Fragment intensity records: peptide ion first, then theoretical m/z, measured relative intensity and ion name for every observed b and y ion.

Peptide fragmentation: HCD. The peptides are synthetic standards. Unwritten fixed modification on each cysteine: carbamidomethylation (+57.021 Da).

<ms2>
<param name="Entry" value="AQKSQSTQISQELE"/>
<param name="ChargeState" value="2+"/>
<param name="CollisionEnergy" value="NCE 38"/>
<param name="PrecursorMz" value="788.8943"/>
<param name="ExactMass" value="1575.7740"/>
<mz>148.0604 200.1030 261.1445 328.1979 366.1878 390.1871 415.2299 486.7591 518.2457 530.2751 543.2885 594.3044 630.3206 658.8257 731.3682 859.4268 972.5109 1059.5430 1187.6014 1316.6440</mz>
<intensity>999 739 799 210 50 80 280 70 50 70 310 40 180 30 160 400 170 70 30 40</intensity>
<label>"y1" "b2" "y2" "b3" "b7^2+" "y3" "b4" "b9^2+" "y4" "b10^2+" "b5" "b11^2+" "b6" "b12^2+" "b7" "b8" "b9" "b10" "b11" "b12"</label>
</ms2>

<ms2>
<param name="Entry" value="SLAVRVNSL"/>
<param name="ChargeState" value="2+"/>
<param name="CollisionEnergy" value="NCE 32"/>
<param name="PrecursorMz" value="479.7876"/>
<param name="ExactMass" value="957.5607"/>
<mz>132.1019 201.1234 219.1339 272.1605 527.3300 588.3464 626.3984 687.4148 740.4413 758.4519 827.4734</mz>
<intensity>100 230 70 60 30 80 10 190 90 999 50</intensity>
<label>"y1" "b2" "y2" "b3" "b5" "y5" "b6" "y6" "b7" "y7" "b8"</label>
</ms2>

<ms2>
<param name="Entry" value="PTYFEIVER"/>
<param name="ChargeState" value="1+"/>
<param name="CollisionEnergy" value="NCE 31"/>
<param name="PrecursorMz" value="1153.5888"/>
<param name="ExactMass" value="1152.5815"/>
<mz>175.1190 304.1616 362.1711 403.2299 509.2395 516.3140 638.2820 645.3566 751.3661 850.4345 955.4883 979.4771</mz>
<intensity>979 100 360 180 190 569 999 110 579 310 130 210</intensity>
<label>"y1" "y2" "b3" "y3" "b4" "y4" "b5" "y5" "b6" "b7" "y7" "b8"</label>
</ms2>

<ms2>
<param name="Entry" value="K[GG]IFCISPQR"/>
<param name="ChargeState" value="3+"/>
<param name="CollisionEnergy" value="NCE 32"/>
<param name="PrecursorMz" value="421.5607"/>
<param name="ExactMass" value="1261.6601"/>
<mz>175.1190 200.6188 244.1348 252.1525 303.1775 332.1678 356.2292 400.2303 432.2258 487.2623 503.2976 600.3464 663.3283 760.3770 776.4124 907.4454</mz>
<intensity>230 120 40 10 80 10 140 999 20 679 170 200 230 90 40 20</intensity>
<label>"y1" "y3^2+" "y4^2+" "b3^2+" "y2" "b4^2+" "b2" "y3" "b6^2+" "y4" "b3" "y5" "b4" "y6" "b5" "y7"</label>
</ms2>